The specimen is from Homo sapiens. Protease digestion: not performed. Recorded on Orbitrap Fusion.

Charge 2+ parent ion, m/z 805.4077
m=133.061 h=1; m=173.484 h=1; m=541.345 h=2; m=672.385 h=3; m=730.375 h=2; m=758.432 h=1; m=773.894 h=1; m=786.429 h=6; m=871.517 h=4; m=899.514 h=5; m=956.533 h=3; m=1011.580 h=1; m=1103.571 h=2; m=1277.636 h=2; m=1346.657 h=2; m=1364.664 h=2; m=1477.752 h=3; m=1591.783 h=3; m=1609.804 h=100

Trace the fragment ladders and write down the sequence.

The precursor at m/z 805.4077 with charge 2+ has a neutral mass of 1608.801 Da.

The b ladder begins at 1.007 (a proton) and is read from the N-terminus:
b ion 541.345: +540.338 = a gap that this step does not resolve
b ion 672.385: +131.040 = M
b ion 786.429: +114.044 = N
b ion 899.514: +113.085 = L/I
b ion 956.533: +57.019 = G
b ion 1103.571: +147.038 = M(+15.99)
b ion 1277.636: +174.065 = a gap consistent with A + C, or S + S
b ion 1364.664: +87.028 = S
b ion 1477.752: +113.088 = L/I
From the final b ion to the full peptide (MH+, water subtracted): 114.05 = N

Combined: [gap 540.338]MNLGM[+15.9949][gap 174.065]SLN. These steps give only the mass of each gap. L stands for leucine or isoleucine, which have the same mass.

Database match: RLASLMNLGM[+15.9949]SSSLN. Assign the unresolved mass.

- RLASL: calculated 540.338, observed 540.338
- SS: calculated 174.064, observed 174.065
Total: 1608.796 Da calculated, 1608.801 Da from the precursor.

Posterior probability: 99%
Peak assignments: 133.06 y1; 541.35 b5; 672.39 b6; 730.38 b14-H2O++; 758.43 a7; 786.43 b7; 871.52 a8; 899.51 b8; 956.53 b9; 1103.57 b10; 1277.64 b12; 1346.66 b13-H2O; 1364.66 b13; 1477.75 b14; 1609.80 prec